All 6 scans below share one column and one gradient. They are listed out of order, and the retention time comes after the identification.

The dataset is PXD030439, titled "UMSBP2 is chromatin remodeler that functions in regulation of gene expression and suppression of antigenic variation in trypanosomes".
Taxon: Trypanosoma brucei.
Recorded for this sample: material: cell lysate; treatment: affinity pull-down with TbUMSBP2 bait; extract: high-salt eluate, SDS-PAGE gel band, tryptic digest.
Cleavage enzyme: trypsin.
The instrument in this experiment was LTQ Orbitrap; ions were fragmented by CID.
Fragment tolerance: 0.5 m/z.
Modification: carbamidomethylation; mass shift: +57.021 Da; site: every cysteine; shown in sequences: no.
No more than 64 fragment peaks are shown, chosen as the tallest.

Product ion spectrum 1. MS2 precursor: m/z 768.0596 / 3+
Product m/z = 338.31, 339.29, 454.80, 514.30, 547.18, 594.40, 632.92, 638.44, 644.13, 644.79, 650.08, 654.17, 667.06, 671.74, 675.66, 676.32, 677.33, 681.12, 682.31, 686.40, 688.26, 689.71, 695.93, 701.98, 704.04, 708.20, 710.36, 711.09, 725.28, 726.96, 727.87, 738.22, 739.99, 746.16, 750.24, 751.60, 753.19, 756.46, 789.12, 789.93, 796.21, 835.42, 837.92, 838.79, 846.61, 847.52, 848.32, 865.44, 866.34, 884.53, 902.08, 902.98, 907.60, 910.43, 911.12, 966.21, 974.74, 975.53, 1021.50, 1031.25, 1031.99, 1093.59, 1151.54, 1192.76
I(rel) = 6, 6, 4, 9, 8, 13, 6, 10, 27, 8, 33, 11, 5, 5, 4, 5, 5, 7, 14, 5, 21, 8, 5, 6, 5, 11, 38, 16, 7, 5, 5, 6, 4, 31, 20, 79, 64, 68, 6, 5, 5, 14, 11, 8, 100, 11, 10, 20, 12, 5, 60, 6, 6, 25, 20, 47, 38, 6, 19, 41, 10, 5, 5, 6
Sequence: QLLQQNSAPTEADASASESVKK (confidence 0.99)
Fragment annotation: 846.61 = y17²⁺ | 1031.25 = y20²⁺ | 974.74 = y19²⁺ | 710.36 = y14²⁺ | 650.08 = y19³⁺ | 746.16 = y15²⁺ | 910.43 = y18²⁺ | 865.44 = b8-H2O | 1021.50 = y10 | 835.42 = y8 | 594.40 = b5-NH3 | 866.34 = b8-H2O+i
RT (min): 22.1

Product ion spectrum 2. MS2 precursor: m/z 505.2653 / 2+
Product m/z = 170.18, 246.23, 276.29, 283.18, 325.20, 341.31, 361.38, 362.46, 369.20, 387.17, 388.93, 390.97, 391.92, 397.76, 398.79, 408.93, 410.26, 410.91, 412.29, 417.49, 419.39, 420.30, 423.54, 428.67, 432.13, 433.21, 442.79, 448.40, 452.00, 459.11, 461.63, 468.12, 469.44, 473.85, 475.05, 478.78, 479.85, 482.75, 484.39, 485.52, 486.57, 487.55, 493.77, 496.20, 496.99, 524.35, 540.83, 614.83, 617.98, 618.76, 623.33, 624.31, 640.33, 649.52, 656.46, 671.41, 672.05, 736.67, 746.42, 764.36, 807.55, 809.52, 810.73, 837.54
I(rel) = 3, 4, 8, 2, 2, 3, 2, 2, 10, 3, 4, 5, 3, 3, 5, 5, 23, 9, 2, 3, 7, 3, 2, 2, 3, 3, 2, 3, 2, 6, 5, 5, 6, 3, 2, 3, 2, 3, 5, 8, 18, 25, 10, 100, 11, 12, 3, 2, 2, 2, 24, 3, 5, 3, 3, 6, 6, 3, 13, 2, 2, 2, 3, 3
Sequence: GDTLVYDVK (confidence 0.98)
Fragment annotation: 496.20 = precursor-H2O²⁺ | 623.33 = y5 | 410.26 = y7-H2O²⁺ | 746.42 = b7-H2O | 524.35 = y4 | 369.20 = b4-H2O | 387.17 = b4 | 837.54 = y7 | 624.31 = y5+i | 649.52 = b6 | 764.36 = b7 | 361.38 = y3
RT (min): 24.8

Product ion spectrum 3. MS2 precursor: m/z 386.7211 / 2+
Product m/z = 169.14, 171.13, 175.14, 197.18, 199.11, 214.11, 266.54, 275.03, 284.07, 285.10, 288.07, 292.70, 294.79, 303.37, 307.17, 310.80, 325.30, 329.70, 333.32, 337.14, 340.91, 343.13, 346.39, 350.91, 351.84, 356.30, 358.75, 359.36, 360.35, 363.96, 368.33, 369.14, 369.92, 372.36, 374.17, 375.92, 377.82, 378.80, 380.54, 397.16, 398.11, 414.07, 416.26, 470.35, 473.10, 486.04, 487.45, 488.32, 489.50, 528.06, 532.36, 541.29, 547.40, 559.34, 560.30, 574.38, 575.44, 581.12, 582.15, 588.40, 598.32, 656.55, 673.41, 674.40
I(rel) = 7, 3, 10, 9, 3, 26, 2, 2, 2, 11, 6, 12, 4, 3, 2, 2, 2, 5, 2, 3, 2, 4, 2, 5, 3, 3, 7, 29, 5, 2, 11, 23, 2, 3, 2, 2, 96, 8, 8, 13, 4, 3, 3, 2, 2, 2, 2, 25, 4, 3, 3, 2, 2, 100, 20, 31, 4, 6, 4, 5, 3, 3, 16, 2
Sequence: VNAEALR (confidence 0.99)
Fragment annotation: 559.34 = y5 | 377.82 = precursor-H2O²⁺ | 359.36 = y3 | 214.11 = b2 | 488.32 = y4 | 560.30 = y5+i | 673.41 = y6 | 397.16 = b4-NH3 | 285.10 = b3 | 175.14 = y1 | 197.18 = b2-NH3 | 360.35 = y3+i | 398.11 = b4-NH3+i | 489.50 = y4+i | 598.32 = b6 | 470.35 = y4-H2O | 674.40 = y6+i | 541.29 = y5-H2O
RT (min): 17.4

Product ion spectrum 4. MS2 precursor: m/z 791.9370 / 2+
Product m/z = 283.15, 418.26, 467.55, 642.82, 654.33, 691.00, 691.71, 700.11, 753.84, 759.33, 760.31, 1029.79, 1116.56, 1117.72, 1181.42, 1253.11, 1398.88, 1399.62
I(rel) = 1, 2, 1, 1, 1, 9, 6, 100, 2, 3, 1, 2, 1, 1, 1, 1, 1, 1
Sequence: AIPNASFEVVHSLAK (confidence 0.99)
Fragment annotation: 700.11 = y13²⁺ | 691.00 = y13-H2O²⁺
RT (min): 31.5

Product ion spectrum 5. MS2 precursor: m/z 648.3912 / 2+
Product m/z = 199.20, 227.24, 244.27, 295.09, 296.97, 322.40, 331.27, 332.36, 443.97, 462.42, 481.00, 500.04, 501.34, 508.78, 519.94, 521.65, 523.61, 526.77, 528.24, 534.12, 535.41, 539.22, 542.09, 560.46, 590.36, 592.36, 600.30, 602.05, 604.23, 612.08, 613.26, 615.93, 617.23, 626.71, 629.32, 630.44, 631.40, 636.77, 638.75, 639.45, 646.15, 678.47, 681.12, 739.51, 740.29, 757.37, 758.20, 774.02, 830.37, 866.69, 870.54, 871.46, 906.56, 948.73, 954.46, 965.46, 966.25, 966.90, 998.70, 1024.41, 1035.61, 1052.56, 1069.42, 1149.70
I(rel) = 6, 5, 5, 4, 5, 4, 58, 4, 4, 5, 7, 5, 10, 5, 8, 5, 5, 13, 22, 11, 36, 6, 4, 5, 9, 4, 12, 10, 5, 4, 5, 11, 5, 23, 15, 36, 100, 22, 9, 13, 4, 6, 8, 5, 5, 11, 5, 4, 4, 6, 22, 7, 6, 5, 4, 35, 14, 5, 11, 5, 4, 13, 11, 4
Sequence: LLAQIQQAVSPK (confidence 0.99)
Fragment annotation: 331.27 = y3 | 535.41 = y10²⁺ | 965.46 = b9 | 870.54 = y8 | 629.32 = y6 | 639.45 = precursor-H2O²⁺ | 1052.56 = b10 | 1069.42 = y10 | 998.70 = y9 | 757.37 = y7 | 501.34 = y5 | 871.46 = y8+i | 199.20 = a2 | 539.22 = b5 | 739.51 = y7-H2O | 244.27 = y2 | 758.20 = y7+i | 1149.70 = b11 | 1035.61 = b10-NH3
RT (min): 29.6

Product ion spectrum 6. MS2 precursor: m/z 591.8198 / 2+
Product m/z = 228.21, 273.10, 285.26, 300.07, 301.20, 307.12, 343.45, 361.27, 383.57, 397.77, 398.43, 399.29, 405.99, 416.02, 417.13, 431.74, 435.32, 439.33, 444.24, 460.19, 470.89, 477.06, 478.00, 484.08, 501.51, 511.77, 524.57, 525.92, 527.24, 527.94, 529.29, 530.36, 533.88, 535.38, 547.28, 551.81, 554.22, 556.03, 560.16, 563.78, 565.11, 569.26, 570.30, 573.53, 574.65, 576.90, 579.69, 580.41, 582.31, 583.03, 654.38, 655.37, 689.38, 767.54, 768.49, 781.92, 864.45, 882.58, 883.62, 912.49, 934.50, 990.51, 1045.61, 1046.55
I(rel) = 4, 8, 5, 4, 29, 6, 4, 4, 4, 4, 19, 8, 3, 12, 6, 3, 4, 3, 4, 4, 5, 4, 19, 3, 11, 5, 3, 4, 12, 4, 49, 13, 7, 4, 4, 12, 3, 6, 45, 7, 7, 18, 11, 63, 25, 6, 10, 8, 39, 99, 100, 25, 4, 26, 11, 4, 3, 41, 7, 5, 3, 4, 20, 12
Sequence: HYDIPITPAR (confidence 0.99)
Fragment annotation: 654.38 = y6 | 583.03 = precursor-H2O²⁺ | 529.29 = b4 | 882.58 = y8 | 301.20 = b2 | 767.54 = y7 | 655.37 = y6+i | 1045.61 = y9 | 530.36 = b4+i | 1046.55 = y9+i | 768.49 = y7+i | 273.10 = a2 | 883.62 = y8+i | 990.51 = b9-H2O | 444.24 = y4 | 228.21 = y2-H2O | 864.45 = y8-H2O
RT (min): 25.1